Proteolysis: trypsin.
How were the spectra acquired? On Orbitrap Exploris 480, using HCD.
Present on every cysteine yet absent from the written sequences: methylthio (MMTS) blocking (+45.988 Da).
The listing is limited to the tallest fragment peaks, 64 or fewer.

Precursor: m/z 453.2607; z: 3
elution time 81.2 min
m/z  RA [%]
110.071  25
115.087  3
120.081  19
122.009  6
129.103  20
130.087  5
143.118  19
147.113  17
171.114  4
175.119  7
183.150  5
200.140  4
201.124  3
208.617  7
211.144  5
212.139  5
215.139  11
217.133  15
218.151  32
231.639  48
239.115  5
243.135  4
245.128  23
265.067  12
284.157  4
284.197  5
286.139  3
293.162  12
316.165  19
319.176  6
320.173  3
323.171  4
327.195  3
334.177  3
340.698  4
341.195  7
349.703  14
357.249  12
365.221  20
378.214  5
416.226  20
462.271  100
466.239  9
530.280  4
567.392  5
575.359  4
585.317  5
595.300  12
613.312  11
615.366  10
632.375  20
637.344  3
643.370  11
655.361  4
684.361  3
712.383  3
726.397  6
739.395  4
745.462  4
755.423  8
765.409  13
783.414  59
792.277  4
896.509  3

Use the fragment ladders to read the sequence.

The precursor ion at m/z 453.2607 carries charge 3+, so its neutral mass is 1356.760 Da.

Reading from the C-terminal end, the y series starts at water plus a proton (19.018):
y1 147.113: +128.095 = K
y2 218.151: +71.038 = A
y3 365.221: +147.070 = F
y4 462.271: +97.050 = P
y5 575.359: +113.088 = L/I
y6 632.375: +57.016 = G
y7 745.462: +113.087 = L/I
From the final y ion to the whole peptide (MH+): 612.31 = an unresolved gap

b ions: N-terminus first, starting mass one proton (1.007):
b ion 466.239: +465.232 = an unresolved gap
b ion 613.312: +147.073 = F
b ion 726.397: +113.085 = L/I
b ion 783.414: +57.017 = G
b ion 896.509: +113.095 = L/I

Putting the steps together: <465.232>FLGLPFAK. This is not a full sequence. L = Leu or Ile.

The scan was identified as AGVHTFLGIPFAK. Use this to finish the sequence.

465.232: AGVHT, 465.234 by calculation
The whole peptide comes to 1356.755 Da, against 1356.760 measured.

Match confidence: 99%
Ion assignments:
110.071 imm H
120.081 imm F
129.103 y1-H2O
130.087 y1-NH3
143.118 internal LG-CO
147.113 y1
171.114 internal LG
183.150 internal IP-CO
200.140 a3
201.124 y2-NH3
211.144 internal IP
217.133 internal PF-CO
218.151 y2
231.639 y4 2+
239.115 internal HT
245.128 internal PF
284.197 internal LGI
316.165 internal PFA
365.221 y3
462.271 y4
466.239 b5
575.359 y5
585.317 a6
595.300 b6-H2O
613.312 b6
615.366 y11 2+
632.375 y6
726.397 b7
745.462 y7
755.423 a8
765.409 b8-H2O
783.414 b8
896.509 b9